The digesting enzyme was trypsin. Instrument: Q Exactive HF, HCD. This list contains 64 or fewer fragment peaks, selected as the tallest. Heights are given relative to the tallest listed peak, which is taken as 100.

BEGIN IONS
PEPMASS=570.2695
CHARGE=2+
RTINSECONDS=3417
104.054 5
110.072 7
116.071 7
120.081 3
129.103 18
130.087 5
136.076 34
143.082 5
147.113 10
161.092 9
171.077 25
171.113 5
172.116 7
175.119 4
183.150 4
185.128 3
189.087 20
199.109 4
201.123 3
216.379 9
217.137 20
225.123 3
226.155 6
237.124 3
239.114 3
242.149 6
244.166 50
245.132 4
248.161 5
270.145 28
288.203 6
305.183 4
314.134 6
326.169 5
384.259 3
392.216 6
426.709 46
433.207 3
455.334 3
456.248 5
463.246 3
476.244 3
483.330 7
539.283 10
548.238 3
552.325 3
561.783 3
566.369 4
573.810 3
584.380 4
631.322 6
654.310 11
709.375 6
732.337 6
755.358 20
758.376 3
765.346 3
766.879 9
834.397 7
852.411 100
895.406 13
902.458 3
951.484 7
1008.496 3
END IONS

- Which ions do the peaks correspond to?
  147.11 = y1 +K; 244.17 = y2 +P; 732.34 = y6; 895.41 = y7 +Y; 1008.50 = y8 +L; 245.13 = b2 +ML; 129.10 = y1-H2O; 130.09 = y1-NH3; 226.16 = y2-H2O; 456.25 = y4-H2O; 217.14 = a2; 104.05 = imm(M); 136.08 = imm(Y)

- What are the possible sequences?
  MLYEEETPK
Chance of being right: 0.99
Apparently also in the isolation window: STVPTDFSSAK/2 at m/z 570.28, with 189.09 = b2; 305.18 = y3; 392.22 = y4; 539.28 = y5; 654.31 = y6; 755.36 = y7; 852.41 = y8; 951.48 = y9